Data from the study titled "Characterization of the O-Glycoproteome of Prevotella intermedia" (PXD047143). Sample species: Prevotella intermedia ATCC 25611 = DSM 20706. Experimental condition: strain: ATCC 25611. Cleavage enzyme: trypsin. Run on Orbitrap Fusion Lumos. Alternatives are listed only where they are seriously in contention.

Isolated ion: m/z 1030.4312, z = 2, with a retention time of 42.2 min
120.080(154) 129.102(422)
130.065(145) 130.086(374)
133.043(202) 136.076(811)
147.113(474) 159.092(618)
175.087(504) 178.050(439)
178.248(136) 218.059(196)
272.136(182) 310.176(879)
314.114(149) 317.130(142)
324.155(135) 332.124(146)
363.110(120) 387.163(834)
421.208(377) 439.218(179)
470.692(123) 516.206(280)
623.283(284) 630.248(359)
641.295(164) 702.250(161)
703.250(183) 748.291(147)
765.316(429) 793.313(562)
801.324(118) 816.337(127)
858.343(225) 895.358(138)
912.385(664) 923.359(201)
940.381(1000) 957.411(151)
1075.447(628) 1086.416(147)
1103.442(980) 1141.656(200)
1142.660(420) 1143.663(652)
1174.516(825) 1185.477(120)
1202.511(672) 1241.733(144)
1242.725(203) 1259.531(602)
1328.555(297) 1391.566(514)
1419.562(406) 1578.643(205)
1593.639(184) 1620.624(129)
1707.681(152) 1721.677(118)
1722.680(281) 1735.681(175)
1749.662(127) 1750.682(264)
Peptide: RDDENYFYVGC[Carbamidomethyl]W[Oxidation]EYK
Assignment confidence: strong
Other possibilities: none in contention
Calculated mass: 2058.8418 Da; Share of listed intensity explained: 76%; Backbone bonds with an ion: 13 of 14; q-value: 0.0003; Source protein: succinate dehydrogenase (sdhA, A0A0S3UKA6); Location: 618-632
Labelled peaks: y1 147.113, y2 310.176, y3 439.218, y4 641.295, y5 801.324, y6 858.343, y7 957.411, b2 272.136, b3 387.163, b4 516.206, b5 630.248, b6 793.313, b7 940.381, b7++ 470.692, b8 1103.442, b9 1202.511, b10 1259.531, b11 1419.562, b13 1750.682, y1-H2O 129.102, y1-NH3 130.086, y3-H2O 421.208, y4-H2O 623.283, b7-NH3 923.359, b8-NH3 1086.416, b9-NH3 1185.477, a6 765.316, a7 912.385, a8 1075.447, a9 1174.516, a11 1391.566, a13 1722.680, internal GC[Carbamidomethyl] 218.059, internal W[Oxidation]E-H2O 314.114, internal VGC[Carbamidomethyl] 317.130, internal W[Oxidation]E 332.124, internal C[Carbamidomethyl]W[Oxidation] 363.110, imm(F) 120.080, imm(C(cam)) 133.043, imm(Y) 136.076, imm(W) 159.092